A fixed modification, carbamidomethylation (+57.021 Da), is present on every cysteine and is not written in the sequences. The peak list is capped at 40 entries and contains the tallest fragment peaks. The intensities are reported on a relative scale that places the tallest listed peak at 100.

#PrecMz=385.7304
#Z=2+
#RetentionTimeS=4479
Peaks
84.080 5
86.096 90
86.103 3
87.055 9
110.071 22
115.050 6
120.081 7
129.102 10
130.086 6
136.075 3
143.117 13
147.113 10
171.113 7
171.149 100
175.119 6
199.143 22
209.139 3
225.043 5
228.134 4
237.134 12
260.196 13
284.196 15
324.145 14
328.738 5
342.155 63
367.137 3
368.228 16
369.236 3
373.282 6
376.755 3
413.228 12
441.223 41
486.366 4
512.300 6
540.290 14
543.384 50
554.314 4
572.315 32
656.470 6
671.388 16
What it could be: {"VVGFHVL": "90%"}
Molecular formula: C38H59N9O8 | Error: -3.1 ppm | Share of listed intensity explained: 66% | Bonds covered: 4 of 6 | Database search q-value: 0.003 | Observed mass: 769.446 Da | Termini: one end was not made by the enzyme
Peak assignments: 368.228 (y3); 572.315 (y5); 671.388 (y6); 199.143 (b2); 540.290 (b5); 171.149 (a2); 512.300 (a5); 209.139 (internal HV-CO); 237.134 (internal HV); 342.155 (internal GFH); 441.223 (internal VGFH); 86.096 (immonium L/I); 110.071 (immonium H); 120.081 (immonium F)

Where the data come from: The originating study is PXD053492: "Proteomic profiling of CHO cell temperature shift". The sample analysed here came from Cricetulus griseus. Recorded for this sample: strain: CHO-K1 (monoclonal antibody producing); material: cells; medium: SFM-II; treatment: temperature shift to 31 °C. The protein sample was treated with trypsin for digestion. Fragmentation: HCD; instrument: Orbitrap Eclipse.